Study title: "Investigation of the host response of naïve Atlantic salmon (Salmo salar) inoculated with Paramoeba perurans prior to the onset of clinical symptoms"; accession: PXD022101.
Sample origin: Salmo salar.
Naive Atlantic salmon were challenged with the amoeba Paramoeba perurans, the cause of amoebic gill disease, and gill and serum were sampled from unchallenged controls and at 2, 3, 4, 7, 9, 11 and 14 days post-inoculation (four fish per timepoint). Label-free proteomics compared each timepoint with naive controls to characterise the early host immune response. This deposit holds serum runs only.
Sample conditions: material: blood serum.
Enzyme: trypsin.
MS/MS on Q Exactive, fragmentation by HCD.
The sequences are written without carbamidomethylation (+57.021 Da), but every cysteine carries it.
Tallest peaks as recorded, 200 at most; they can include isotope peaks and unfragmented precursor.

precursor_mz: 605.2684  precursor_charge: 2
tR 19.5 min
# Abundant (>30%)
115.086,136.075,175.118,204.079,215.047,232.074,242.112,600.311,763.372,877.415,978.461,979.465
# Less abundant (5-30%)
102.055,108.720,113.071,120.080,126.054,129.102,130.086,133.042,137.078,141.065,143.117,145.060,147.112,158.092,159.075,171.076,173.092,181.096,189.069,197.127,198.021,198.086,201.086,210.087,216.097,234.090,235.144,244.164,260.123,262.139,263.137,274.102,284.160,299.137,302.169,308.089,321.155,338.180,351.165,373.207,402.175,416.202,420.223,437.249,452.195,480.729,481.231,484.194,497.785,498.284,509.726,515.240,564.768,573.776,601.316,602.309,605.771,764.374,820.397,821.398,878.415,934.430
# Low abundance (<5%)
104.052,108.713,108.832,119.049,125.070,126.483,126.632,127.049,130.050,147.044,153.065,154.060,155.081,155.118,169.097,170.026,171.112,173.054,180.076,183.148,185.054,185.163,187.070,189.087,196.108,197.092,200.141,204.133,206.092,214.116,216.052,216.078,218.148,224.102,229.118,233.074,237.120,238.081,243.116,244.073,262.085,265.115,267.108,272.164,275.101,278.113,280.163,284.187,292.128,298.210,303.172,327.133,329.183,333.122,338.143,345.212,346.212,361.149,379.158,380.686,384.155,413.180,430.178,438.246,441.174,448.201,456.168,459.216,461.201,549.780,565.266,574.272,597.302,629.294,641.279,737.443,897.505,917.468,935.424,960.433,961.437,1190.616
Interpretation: ACTGGYYVYR
Reliability: 99%
Mods: only the fixed ones | Molecular formula: C54H76N14O16S | Calculated monoisotopic mass: 1208.5284 Da | Error: -5.1 ppm | Share of listed intensity explained: 52% | Backbone bonds with an ion: 8 of 9 | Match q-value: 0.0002 | From protein: Oncoprotein-induced transcript 3 protein (oit3, A0ABM3DHJ1) | Location: 123-132 | Species: Salmo salar
Peak assignments: {"175.118": "y1 +R", "338.180": "y2 +Y", "437.249": "y3 +V", "600.311": "y4 +Y", "763.372": "y5 +Y", "820.397": "y6 +G", "877.415": "y7 +G", "978.461": "y8 +T", "232.074": "b2 +AC", "333.122": "b3 +T", "158.092": "y1-NH3", "321.155": "y2-NH3", "420.223": "y3-NH3", "480.729": "y8-H2O(2+)", "204.079": "a2", "141.065": "int TG-H2O", "159.075": "int TG", "198.086": "int TGG-H2O", "216.097": "int TGG", "234.090": "int CT-CO", "235.144": "int YV-CO", "244.073": "int CT-H2O", "262.085": "int CT", "263.137": "int YV", "278.113": "int GGY", "299.137": "int YY-CO", "327.133": "int YY", "379.158": "int TGGY", "384.155": "int GYY", "441.174": "int GGYY", "133.042": "immonium C(cam)", "136.075": "immonium Y", "137.078": "immonium Y 13C", "481.231": "y8-H2O(2+) 13C", "601.316": "y4 13C", "764.374": "y5 13C", "821.398": "y6 13C", "878.415": "y7 13C", "979.465": "y8 13C"}